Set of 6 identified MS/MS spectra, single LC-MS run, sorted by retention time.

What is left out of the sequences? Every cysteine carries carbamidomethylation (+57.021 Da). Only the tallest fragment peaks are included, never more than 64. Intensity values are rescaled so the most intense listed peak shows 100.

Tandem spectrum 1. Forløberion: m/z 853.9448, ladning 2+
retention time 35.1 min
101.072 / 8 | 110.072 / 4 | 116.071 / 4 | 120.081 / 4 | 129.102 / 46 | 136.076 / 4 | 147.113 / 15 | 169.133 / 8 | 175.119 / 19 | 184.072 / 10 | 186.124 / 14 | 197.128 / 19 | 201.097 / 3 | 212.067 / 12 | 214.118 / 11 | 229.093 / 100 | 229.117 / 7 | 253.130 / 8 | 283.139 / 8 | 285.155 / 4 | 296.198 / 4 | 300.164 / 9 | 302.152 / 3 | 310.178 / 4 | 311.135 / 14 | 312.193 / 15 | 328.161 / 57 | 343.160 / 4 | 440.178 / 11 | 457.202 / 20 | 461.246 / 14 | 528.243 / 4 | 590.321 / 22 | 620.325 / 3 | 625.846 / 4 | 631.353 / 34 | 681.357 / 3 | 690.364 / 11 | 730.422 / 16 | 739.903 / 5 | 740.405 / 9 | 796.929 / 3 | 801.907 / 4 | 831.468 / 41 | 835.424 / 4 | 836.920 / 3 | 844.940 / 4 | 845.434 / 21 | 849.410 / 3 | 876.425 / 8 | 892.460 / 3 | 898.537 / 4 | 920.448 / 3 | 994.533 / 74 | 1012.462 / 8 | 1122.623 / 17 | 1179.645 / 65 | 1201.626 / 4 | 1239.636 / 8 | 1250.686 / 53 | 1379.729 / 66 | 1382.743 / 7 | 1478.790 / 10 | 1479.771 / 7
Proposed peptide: NNVEAGKYTVGLGQTR
ID confidence: high, 99%
Peak annotations: Q immonium at 101.072, Y immonium at 136.076, y1 at 175.119, int. GK at 186.124, a2 at 201.097, b2-NH3 at 212.067, int. NV at 214.118, b2 at 229.093, int. VE at 229.117, a3 at 300.164, b3-NH3 at 311.135, b3 at 328.161, int. NVE at 343.160, b4-NH3 at 440.178, b4 at 457.202, y4 at 461.246, b5 at 528.243, y11^2+ at 590.321, y12^2+ at 625.846, y6 at 631.353, y13-H2O^2+ at 681.357, y13^2+ at 690.364, y7 at 730.422, y14^2+ at 739.903, y15^2+ at 796.929, y8 at 831.468, precursor-H2O^2+ at 844.940, precursor-NH3^2+ at 845.434, b8 at 876.425, y9 at 994.533, y10 at 1122.623, y11 at 1179.645, y12 at 1250.686, y13 at 1379.729, y14 at 1478.790

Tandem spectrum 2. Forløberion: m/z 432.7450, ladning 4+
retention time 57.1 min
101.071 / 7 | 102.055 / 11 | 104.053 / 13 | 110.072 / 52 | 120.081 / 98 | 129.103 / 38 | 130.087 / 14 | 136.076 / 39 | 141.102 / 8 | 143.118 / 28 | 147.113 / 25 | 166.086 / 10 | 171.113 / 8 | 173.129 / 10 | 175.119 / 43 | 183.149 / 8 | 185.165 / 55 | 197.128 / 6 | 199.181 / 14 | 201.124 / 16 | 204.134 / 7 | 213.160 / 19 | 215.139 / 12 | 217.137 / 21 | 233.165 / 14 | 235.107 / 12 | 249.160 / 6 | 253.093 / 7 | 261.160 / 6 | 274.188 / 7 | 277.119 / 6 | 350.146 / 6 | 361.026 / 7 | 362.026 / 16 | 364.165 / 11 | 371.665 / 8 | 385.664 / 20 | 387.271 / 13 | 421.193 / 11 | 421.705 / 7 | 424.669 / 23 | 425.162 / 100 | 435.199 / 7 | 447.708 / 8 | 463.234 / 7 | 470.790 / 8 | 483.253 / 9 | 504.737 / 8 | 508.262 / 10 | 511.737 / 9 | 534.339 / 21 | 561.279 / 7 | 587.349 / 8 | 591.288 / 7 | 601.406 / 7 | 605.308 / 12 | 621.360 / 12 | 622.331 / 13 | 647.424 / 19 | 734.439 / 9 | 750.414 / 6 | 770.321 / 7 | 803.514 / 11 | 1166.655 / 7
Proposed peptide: IVPDHPEHGVLFLVR
ID confidence: high, 99%
Peak annotations: E immonium at 102.055, H immonium at 110.072, F immonium at 120.081, y1 at 175.119, a2 at 185.165, b2 at 213.160, y2 at 274.188, int. PDH at 350.146, int. HPE at 364.165, y3 at 387.271, b8^2+ at 463.234, y8^2+ at 470.790, y4 at 534.339, y5 at 647.424, y7 at 803.514

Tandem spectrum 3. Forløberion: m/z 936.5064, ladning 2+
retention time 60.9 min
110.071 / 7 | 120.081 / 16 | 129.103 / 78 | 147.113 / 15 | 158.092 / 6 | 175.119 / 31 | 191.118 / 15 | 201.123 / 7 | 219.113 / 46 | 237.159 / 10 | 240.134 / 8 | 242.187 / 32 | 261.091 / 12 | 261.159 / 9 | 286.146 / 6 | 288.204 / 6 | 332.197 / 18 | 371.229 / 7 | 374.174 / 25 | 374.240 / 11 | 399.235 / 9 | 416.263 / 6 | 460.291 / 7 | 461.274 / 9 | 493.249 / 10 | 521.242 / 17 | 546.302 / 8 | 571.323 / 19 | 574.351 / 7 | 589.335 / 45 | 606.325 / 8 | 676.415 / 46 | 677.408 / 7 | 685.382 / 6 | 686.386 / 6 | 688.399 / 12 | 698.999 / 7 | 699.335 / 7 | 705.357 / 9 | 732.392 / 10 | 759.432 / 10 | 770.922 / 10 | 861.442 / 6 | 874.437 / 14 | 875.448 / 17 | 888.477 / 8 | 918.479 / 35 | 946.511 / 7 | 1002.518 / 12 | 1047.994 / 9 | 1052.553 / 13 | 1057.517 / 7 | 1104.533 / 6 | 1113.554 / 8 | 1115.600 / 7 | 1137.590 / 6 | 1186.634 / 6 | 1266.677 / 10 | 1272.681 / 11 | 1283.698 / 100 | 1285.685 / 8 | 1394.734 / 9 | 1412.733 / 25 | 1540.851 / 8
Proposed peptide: AFLKEPALNEANLSNLK
ID confidence: fairly high, 90%
Peak annotations: F immonium at 120.081, y1-H2O at 129.103, y1 at 147.113, a2 at 191.118, int. LS at 201.123, b2 at 219.113, y2-H2O at 242.187, int. FL at 261.159, b3 at 332.197, int. LKE at 371.229, y3 at 374.240, b4 at 460.291, y4 at 461.274, y9-NH3^2+ at 493.249, b5-H2O at 571.323, y5 at 574.351, b5 at 589.335, b6 at 686.386, y6 at 688.399, y7 at 759.432, y14^2+ at 770.922, y8 at 888.477, y9 at 1002.518, y10 at 1115.600, y11 at 1186.634, y12-NH3 at 1266.677, y12 at 1283.698, b13-NH3 at 1394.734, y13 at 1412.733, y14 at 1540.851

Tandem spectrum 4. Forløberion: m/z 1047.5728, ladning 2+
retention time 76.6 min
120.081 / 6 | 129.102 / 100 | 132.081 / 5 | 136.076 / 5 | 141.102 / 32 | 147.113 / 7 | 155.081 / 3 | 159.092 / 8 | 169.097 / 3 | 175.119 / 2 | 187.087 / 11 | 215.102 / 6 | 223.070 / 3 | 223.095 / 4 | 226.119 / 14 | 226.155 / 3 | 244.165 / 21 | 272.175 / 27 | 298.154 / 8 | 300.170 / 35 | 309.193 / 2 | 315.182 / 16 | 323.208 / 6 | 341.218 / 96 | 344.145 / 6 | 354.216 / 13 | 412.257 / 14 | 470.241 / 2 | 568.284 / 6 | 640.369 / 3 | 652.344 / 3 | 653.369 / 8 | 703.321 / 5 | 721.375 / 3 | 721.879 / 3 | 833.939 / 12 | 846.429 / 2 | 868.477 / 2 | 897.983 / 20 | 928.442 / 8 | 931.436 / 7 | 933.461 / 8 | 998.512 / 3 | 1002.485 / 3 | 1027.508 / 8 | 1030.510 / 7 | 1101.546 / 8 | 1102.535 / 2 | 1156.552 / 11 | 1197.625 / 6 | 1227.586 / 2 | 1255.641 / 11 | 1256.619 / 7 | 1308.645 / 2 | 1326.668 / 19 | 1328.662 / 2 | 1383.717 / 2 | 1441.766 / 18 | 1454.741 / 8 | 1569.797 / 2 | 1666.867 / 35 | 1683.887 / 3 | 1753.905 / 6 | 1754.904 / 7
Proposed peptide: LWKPGAPFSIEEVEVAPPK
ID confidence: high, 99%
Peak annotations: F immonium at 120.081, y1-H2O at 129.102, int. AP-CO at 141.102, y1 at 147.113, int. PG at 155.081, W immonium at 159.092, int. AP at 169.097, int. PGA at 226.119, y2-H2O at 226.155, y2 at 244.165, a2 at 272.175, b2 at 300.170, int. WK at 315.182, y3-H2O at 323.208, y3 at 341.218, int. KPGA at 354.216, y4 at 412.257, int. PGAPF at 470.241, y6 at 640.369, b6 at 653.369, y13^2+ at 721.375, y13^2+ isotope at 721.879, y16^2+ at 833.939, y8 at 868.477, y17^2+ at 897.983, y11 at 1197.625, y12-H2O at 1326.668, y13 at 1441.766, b13 at 1454.741, y15 at 1569.797, y16 at 1666.867, b16 at 1753.905, b16 isotope at 1754.904

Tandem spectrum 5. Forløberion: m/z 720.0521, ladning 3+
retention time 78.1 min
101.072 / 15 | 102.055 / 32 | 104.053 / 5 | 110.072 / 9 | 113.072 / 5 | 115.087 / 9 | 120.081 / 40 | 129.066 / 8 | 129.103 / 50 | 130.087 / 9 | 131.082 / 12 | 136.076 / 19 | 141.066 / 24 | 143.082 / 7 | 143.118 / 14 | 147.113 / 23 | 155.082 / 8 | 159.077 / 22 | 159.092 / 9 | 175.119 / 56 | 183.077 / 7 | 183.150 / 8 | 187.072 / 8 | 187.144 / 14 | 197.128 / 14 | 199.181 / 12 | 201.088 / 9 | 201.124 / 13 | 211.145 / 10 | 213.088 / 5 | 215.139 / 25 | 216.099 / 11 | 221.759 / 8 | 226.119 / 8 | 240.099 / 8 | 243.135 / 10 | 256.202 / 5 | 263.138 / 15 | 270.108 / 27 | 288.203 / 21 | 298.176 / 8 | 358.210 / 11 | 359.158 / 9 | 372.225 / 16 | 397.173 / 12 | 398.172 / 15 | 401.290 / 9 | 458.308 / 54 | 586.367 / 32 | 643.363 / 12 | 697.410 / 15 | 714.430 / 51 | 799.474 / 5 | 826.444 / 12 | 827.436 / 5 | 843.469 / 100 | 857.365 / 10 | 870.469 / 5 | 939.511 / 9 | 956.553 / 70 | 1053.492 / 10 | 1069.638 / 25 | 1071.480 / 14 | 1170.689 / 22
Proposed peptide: GTEAENTATLTLLEQQGLIR
ID confidence: high, 99%
Peak annotations: Q immonium at 101.072, E immonium at 102.055, a2 at 131.082, b2-H2O at 141.066, b2 at 159.077, y1 at 175.119, int. EA-H2O at 183.077, int. TL-CO at 187.144, int. TL-H2O at 197.128, int. EA at 201.088, int. TL at 215.139, int. NT at 216.099, int. LE at 243.135, b3-H2O at 270.108, y2 at 288.203, b4 at 359.158, y3 at 401.290, y4 at 458.308, y5 at 586.367, y6-NH3 at 697.410, y6 at 714.430, y7-NH3 at 826.444, y7 at 843.469, b9-H2O at 857.365, y8 at 956.553, y9 at 1069.638, y10 at 1170.689

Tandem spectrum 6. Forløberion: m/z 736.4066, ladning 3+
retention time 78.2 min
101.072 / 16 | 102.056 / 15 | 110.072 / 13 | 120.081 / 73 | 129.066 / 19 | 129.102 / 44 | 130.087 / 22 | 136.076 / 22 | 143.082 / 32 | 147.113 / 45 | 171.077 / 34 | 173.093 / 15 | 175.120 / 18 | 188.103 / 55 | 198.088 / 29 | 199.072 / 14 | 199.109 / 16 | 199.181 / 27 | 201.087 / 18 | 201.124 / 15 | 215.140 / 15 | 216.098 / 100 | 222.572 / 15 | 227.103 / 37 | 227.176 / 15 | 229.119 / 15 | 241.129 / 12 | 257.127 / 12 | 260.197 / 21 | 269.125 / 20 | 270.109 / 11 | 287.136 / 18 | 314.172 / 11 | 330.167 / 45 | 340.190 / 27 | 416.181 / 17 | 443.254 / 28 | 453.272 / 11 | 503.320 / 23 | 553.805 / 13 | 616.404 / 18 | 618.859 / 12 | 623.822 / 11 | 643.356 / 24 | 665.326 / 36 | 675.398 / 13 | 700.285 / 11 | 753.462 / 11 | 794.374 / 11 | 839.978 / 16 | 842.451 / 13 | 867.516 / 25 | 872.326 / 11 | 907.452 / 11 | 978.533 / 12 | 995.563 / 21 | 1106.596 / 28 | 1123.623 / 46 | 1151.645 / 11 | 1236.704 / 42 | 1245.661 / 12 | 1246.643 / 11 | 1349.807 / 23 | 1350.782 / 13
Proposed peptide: NTAELTDLLIQQNHIGSVIK
ID confidence: high, 99%
Peak annotations: Q immonium at 101.072, E immonium at 102.056, H immonium at 110.072, y1-H2O at 129.102, y1-NH3 at 130.087, y1 at 147.113, int. TA at 173.093, a2 at 188.103, b2-H2O at 198.088, b2-NH3 at 199.072, int. LL-CO at 199.181, int. AE at 201.087, int. DL-CO at 201.124, y4-NH3^2+ at 215.140, b2 at 216.098, int. LL at 227.176, int. DL at 229.119, int. QQ at 257.127, y2 at 260.197, b3-H2O at 269.125, b3-NH3 at 270.109, b3 at 287.136, int. AEL at 314.172, int. LTD at 330.167, b4 at 416.181, int. LTDL at 443.254, y5 at 503.320, y10-NH3^2+ at 553.805, y6 at 616.404, y11^2+ at 618.859, y12^2+ at 675.398, y7 at 753.462, y15^2+ at 839.978, y8 at 867.516, y9-NH3 at 978.533, y9 at 995.563, y10-NH3 at 1106.596, y10 at 1123.623, y11 at 1236.704, y12 at 1349.807

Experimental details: In terms of species, the sample is from Homo sapiens. Experimental condition: material: liver tissue; method: LC-MS/MS, Q Exactive HF. Fragmentation = HCD.